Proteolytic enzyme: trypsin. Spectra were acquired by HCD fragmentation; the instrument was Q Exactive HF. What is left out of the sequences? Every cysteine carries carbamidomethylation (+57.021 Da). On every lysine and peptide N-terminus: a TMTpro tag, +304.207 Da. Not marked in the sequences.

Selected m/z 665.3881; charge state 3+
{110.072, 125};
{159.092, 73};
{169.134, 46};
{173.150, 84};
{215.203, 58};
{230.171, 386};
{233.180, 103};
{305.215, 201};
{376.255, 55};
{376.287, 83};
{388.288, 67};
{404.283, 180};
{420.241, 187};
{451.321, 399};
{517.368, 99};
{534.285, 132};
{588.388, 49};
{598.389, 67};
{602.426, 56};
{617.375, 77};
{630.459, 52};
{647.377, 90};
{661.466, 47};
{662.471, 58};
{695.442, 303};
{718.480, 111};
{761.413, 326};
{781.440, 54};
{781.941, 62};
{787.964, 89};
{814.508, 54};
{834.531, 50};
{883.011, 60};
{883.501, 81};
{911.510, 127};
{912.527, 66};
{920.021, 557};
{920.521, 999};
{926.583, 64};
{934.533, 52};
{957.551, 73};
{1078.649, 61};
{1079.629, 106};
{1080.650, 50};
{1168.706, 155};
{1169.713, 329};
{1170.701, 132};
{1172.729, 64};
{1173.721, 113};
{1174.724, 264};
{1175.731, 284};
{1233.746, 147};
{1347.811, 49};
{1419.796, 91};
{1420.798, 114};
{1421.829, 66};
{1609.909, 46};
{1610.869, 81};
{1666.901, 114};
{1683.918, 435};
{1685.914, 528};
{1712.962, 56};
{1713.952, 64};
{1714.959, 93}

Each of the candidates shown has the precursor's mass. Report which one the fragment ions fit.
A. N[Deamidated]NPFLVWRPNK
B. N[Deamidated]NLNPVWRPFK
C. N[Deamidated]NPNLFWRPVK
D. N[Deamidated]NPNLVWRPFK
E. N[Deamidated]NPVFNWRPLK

Option: B; peptide: N[Deamidated]NLNPVWRPFK. b and y ions with a match: 4 for A, 9 for B, 4 for C, 7 for D and 5 for E.

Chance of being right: 0.99
Peak annotations: 451.321: y1, 761.413: b4, 695.442: y3, 305.215: whole tag, 420.241: b1, 1233.746: y7, 534.285: b2, 787.964: y10++, 617.375: y7++, 159.092: immonium W, 598.389: y2